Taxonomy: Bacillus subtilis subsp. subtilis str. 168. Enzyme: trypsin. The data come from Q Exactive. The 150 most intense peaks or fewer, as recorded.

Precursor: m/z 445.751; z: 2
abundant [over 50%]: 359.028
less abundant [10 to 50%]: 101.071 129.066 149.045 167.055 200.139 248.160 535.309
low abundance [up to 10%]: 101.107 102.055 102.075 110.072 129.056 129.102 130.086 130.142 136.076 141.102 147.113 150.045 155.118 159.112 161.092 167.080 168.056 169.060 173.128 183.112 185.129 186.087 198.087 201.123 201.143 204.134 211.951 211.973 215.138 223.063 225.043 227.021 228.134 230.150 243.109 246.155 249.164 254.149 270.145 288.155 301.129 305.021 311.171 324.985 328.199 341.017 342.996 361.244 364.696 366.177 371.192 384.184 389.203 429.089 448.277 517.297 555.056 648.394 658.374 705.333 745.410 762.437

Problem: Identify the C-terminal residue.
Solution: Lysine, K.

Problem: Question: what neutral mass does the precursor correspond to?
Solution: With 1.00728 as the proton mass, (m/z − 1.00728) × 2 = 889.487 Da.

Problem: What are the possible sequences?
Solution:
1. GANISSITK 0.99

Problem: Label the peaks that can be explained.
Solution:
101.07: a2
101.11: immonium K
102.08: a2 M+1
129.07: b2
129.10: y1-18
130.09: y1-17
147.11: y1
230.15: y2-18
243.11: b3
248.16: y2
249.16: y2 M+1
270.15: internal ISS-18
288.16: internal ISS
361.24: y3
389.20: internal SSIT
448.28: y4
517.30: y5-18
535.31: y5
648.39: y6
745.41: y7-17
762.44: y7

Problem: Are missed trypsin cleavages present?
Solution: No.

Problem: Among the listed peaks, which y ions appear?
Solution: y1, y2, y3, y4, y5, y6 and y7.

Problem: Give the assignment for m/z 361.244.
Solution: That peak, m/z 361.244, is y3: the last 3 residues (ITK), charge 1+.

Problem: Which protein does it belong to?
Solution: Polyisoprenyl-teichoic acid--peptidoglycan teichoic acid transferase TagU (tagU, Q02115), residues 225 to 233; it is shared, with other genes numbering 1.